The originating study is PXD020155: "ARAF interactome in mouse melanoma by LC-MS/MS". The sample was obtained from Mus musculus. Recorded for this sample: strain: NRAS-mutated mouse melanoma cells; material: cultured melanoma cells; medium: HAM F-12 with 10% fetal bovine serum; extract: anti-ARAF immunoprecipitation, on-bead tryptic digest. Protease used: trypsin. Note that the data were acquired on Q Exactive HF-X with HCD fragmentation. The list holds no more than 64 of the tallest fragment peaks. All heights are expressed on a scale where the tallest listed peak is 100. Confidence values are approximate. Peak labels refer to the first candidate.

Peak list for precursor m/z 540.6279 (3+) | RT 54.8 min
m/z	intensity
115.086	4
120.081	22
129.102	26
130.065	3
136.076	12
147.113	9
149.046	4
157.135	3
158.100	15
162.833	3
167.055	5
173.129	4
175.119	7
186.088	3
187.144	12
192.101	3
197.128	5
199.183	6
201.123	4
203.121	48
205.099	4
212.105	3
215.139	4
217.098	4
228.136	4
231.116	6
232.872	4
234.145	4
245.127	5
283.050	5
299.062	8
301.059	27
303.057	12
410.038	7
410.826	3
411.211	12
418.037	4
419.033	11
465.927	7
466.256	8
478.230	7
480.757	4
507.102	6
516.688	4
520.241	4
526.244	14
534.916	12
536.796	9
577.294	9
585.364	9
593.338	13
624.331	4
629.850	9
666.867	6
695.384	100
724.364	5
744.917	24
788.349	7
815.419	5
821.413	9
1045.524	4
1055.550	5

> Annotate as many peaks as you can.
175.12 -> y1+ +R; 536.80 -> y10++; 593.34 -> y11++ +I; 666.87 -> y12++ +F; 695.38 -> y13++ +G; 744.92 -> y14++ +V; 231.12 -> b2+ +MV; 245.13 -> y2-NH3+; 1055.55 -> y10-NH3+; 203.12 -> a2+; 173.13 -> int IS-CO; 201.12 -> int IS; 205.10 -> int GF; 120.08 -> imm. F

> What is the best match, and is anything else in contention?
MVGFIIGRGGEQISR
Probability correct: 99%